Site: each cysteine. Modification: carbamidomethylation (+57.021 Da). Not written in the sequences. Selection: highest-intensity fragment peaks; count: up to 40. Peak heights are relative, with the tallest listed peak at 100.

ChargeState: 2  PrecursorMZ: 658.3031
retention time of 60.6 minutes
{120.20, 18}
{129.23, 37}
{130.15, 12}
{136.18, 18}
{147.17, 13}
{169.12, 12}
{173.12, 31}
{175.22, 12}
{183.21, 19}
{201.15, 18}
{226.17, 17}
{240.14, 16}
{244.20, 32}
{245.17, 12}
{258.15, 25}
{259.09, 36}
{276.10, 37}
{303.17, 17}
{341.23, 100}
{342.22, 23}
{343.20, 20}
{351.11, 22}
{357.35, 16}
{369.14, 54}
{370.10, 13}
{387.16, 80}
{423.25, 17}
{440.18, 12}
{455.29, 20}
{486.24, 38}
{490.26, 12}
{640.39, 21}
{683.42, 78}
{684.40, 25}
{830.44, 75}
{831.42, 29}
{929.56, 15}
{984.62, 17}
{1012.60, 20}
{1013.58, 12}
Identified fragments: 147.17: y1 +K | 244.20: y2 +P | 341.23: y3 +P | 455.29: y4 +N | 683.42: y6 +PM | 830.44: y7 +F | 929.56: y8 +V | 259.09: b2 +(fo)-DD | 387.16: b3 +Q | 486.24: b4 +V | 129.23: y1-H2O | 226.17: y2-H2O | 369.14: b3-H2O | 120.20: Imm-F | 684.40: y6 13C | 831.42: y7 13C
Top candidate: (fo)-DDQVFPMNPPK (0.75)

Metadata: The sample was obtained from Homo sapiens. Cryosections lysed in SDS buffer with sonication, reduced (TCEP), alkylated (IAA), S-Trap trypsin digestion; nano-LC C18 120 min gradient, DIA acquisition on Orbitrap with iRT standards; MaxQuant library-based LFQ. The sample: material: skeletal muscle biopsy; clinical group: healthy (no neuromuscular disorder); extract: whole tissue protein lysate, tryptic digest. Proteolytic enzyme: trypsin. Instrument: Orbitrap Fusion Lumos, HCD. Fragments were measured at unit resolution, so match them within 0.5 m/z.